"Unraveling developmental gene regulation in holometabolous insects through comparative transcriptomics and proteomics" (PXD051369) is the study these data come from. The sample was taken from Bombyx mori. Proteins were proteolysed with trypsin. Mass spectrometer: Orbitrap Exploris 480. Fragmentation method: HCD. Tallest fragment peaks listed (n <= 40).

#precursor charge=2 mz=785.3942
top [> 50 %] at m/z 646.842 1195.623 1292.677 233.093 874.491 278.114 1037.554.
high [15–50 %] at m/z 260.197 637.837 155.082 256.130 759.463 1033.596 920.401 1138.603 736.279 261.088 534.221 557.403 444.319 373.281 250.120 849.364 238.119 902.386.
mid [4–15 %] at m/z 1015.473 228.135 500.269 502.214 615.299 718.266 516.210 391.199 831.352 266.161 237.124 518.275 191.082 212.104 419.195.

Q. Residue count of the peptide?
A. A total of 14 residues.

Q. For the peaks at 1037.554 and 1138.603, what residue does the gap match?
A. The spacing of 101.049 matches threonine (T), whose residue mass is 101.048.

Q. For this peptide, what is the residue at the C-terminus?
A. Lysine, symbol K.

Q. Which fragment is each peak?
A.
260.197,y2
373.281,y3
444.319,y4
557.403,y5
759.463,y7
874.491,y8
1037.554,y9
1138.603,y10
1195.623,y11
1292.677,y12
646.842,y12(2+)
278.114,b2
637.837,y12-18(2+)
261.088,b2-17
516.210,b5-17
250.120,a2
155.082,int. PG
212.104,int. NP
238.119,int. PGT-18
256.130,int. PGT
419.195,int. PGTY
534.221,int. PGTYD

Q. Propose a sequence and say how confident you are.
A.
1. YNPGTYDSDIALLK (0.99)